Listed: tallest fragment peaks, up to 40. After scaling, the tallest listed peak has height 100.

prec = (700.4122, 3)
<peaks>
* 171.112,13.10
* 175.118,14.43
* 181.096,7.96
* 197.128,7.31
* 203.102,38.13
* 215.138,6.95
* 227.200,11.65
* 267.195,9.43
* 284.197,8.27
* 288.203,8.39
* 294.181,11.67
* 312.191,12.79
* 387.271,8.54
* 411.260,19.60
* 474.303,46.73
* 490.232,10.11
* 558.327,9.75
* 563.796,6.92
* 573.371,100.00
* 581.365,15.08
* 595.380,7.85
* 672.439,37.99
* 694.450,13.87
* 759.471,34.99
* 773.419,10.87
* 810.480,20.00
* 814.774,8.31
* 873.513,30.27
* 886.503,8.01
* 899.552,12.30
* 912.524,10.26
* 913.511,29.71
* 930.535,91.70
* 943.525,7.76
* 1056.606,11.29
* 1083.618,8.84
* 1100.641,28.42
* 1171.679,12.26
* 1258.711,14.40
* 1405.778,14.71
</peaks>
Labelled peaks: 175.118 (y1) | 288.203 (y2) | 387.271 (y3) | 474.303 (y4) | 573.371 (y5) | 672.439 (y6) | 759.471 (y7) | 873.513 (y8) | 930.535 (y9) | 1100.641 (y11) | 1171.679 (y12) | 1258.711 (y13) | 1405.778 (y14) | 171.112 (b2) | 284.197 (b3) | 595.380 (b6) | 694.450 (b7) | 1056.606 (b11) | 912.524 (y9-18) | 913.511 (y9-17) | 1083.618 (y11-17) | 197.128 (internal-TL-18) | 215.138 (internal-TL) | 294.181 (internal-IPT-18) | 312.191 (internal-IPT) | 411.260 (internal-PTLV) | 558.327 (internal-PTLVF)
Top candidate: LGIPTLVFSAGLGNSVVSVLR
Estimated probability: 99%
Modified residues: none | Formula: C96H163N25O27 | Monoisotopic mass: 2098.2150 Da | Mass error: -0.1 ppm | Intensity explained: 79% | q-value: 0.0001 | Precursor neutral mass: 2098.215 Da

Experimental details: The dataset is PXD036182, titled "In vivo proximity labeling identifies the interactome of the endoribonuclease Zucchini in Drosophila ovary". Source organism: Drosophila melanogaster. Sample details: material: ovary; genotype: transgenic Zucchini-TurboID; treatment: bait: Zucchini-TurboID; extract: streptavidin-enriched biotinylated peptides. Digest: trypsin. The instrument was Orbitrap Eclipse, and the fragmentation method was HCD.